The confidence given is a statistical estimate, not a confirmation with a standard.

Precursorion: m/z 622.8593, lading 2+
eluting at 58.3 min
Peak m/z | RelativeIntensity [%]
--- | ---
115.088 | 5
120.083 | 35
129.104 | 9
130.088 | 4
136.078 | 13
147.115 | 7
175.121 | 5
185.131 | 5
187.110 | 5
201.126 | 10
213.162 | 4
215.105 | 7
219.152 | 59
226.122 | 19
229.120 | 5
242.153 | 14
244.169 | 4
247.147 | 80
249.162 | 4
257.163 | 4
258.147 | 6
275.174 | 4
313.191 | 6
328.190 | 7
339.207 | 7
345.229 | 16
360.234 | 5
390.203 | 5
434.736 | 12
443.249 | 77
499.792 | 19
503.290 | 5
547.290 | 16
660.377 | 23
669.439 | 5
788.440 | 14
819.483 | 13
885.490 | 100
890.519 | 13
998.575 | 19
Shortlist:
  FVLPQLSDLGR	0.99
Modifications: none | Elemental formula: C57H93N15O16 | Monoisotopic mass: 1243.6925 Da | Share of listed intensity explained: 81% | Backbone bonds with an ion: 7 of 10 | Protein: DUF1810 family protein (KII88_08590, A0AB35G1K8) | Position in protein: 208-218 | Species: Leuconostoc gelidum | Peptide ends: one end was not made by the enzyme | Stretches of unproven order: F1-V2, S7-D8, L9-G10
Fragment annotation:
* 120.083 = F immonium
* 175.121 = y1
* 201.126 = internal-LS
* 213.162 = internal-VL
* 219.152 = a2
* 226.122 = internal-PQ
* 229.120 = internal-DL
* 242.153 = internal-QL
* 247.147 = b2
* 339.207 = internal-LPQ
* 345.229 = y3
* 360.234 = b3
* 434.736 = y8-NH3(2+)
* 443.249 = y8(2+)
* 499.792 = y9(2+)
* 547.290 = y5
* 660.377 = y6
* 788.440 = y7
* 885.490 = y8
* 998.575 = y9

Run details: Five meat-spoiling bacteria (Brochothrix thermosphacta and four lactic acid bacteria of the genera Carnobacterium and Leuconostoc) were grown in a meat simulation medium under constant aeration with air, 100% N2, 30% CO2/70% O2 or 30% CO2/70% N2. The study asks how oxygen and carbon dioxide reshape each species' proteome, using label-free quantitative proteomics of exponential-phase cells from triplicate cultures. Conditions of this sample: material: bacterial cells; medium: meat simulation medium; time: exponential growth phase. Enzyme: trypsin. Tandem mass spectra were obtained on Q Exactive HF-X by means of HCD fragmentation.